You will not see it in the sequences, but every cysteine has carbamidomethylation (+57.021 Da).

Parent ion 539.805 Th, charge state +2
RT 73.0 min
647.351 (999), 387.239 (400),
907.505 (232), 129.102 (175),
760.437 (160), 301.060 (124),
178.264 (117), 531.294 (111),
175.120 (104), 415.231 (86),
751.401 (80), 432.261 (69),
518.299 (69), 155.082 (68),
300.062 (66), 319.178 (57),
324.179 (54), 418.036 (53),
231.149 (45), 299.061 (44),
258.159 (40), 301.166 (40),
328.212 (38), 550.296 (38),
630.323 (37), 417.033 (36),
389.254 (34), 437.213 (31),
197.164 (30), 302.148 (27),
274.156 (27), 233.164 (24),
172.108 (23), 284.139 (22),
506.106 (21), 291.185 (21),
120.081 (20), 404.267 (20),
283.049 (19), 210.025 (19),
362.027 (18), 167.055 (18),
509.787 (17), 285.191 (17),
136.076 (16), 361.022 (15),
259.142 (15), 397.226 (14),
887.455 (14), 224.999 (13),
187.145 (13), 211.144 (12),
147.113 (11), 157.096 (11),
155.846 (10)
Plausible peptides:
  (carb)-KFLPLFDR - favoured, 80%
  K(carb)FLPLFDR - outside chance, 5%
Localization is not certain.
From protein: 10 kDa heat shock protein, mitochondrial (Hspe1, Q64433) | Location: 8-15 | Observed mass: 1077.595 Da
Ions assigned under the best match: 120.081 Imm-F, 172.108 b1, 175.120 y1, 211.144 internal LP, 291.185 a2, 301.166 b2-H2O, 302.148 b2-NH3, 319.178 b2, 324.179 y5^2, 404.267 a3, 415.231 b3-NH3, 432.261 b3, 437.213 y3, 531.294 p-NH3^2, 550.296 y4, 630.323 y5-NH3, 647.351 y5, 760.437 y6, 907.505 y7

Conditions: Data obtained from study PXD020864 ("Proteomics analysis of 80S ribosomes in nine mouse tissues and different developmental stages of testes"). Organism: Mus musculus. Conditions of this sample: material: kidney; time: adult; extract: 80S ribosome (monosome) proteins. The digestion used trypsin. Instrument = Orbitrap Fusion Lumos; fragmentation = HCD.